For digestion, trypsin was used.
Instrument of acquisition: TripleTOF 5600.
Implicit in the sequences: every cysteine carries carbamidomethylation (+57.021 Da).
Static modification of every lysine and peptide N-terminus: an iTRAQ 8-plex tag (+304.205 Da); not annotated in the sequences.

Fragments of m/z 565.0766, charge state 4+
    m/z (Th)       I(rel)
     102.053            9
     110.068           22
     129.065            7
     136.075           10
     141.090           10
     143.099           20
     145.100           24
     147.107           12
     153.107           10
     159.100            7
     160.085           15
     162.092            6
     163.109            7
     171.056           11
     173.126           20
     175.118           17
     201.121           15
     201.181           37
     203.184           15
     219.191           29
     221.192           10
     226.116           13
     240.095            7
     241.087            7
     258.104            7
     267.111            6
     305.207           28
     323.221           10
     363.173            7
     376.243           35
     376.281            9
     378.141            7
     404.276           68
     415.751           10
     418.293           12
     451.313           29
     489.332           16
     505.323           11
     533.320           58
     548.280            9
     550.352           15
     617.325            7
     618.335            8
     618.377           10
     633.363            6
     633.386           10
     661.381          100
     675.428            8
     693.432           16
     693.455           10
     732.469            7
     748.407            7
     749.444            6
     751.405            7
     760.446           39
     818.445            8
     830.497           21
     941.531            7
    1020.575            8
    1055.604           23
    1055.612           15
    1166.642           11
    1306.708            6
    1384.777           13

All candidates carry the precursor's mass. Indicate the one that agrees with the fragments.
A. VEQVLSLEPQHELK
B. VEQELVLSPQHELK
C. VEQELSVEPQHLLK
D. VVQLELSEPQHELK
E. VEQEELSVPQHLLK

Option A. Matched b and y ions per candidate: 11 for A, 8 for B, 4 for C, 7 for D and 4 for E.

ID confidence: 0.99
Annotation:
110.068: immonium H
173.126: int LS-CO
201.121: int LS
226.116: int PQ
240.095: int EQ-H2O
258.104: int EQ
363.173: int PQH
376.281: a1
404.276: b1
415.751: y4 2+
451.313: y1
505.323: a2
533.320: b2
633.386: a3
661.381: b3
675.428: y3-H2O
693.455: y3
749.444: y10 2+
760.446: b4
830.497: y4
941.531: y5-NH3
1055.612: y6
1166.642: y7-H2O
1384.777: y9